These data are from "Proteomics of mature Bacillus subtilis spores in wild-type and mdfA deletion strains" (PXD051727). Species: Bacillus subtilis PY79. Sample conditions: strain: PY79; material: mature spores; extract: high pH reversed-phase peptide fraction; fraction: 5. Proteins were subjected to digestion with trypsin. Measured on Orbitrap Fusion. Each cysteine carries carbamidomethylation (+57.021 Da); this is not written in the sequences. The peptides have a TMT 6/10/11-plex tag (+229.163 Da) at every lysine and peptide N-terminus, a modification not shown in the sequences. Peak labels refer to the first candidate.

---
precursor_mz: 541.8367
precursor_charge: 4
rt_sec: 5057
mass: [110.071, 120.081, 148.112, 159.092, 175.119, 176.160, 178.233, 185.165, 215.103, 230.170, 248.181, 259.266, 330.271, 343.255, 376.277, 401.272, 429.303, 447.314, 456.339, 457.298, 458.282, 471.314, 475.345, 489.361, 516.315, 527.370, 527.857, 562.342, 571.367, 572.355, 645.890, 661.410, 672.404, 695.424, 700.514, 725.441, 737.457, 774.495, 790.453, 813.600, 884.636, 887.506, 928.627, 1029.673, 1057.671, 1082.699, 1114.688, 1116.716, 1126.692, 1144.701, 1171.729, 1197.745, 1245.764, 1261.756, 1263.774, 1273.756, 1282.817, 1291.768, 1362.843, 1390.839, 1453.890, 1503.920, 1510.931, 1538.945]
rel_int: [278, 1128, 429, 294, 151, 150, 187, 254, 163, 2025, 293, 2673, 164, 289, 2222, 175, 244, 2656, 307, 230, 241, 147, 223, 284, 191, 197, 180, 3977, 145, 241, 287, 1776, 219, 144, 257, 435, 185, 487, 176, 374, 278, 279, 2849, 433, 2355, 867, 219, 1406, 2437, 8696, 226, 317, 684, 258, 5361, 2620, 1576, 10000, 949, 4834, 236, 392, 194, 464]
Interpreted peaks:
376.277  y1
447.314  y2
562.342  y3
661.410  y4
774.495  y5
700.514  b2
813.600  b3
928.627  b4
1057.671  b5
1144.701  b6
1291.768  b7
1390.839  b8
1503.920  b9
429.303  y2-H2O
1126.692  b6-H2O
1273.756  b7-H2O
1029.673  a5
1263.774  a7
1362.843  a8
215.103  VD internal
120.081  imm F
230.170  whole tag
Suggested sequence: KLLDESFVIVDAK (0.98)
Molecular formula: C92[13C]12H173N18[15N]3O27
Bonds covered: 11 of 12
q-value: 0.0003
Protein: N-acetyl-gamma-glutamyl-phosphate reductase (argC, P23715)
Location: 165-177
Taxon: Bacillus subtilis
Stretches of unproven order: K1-L2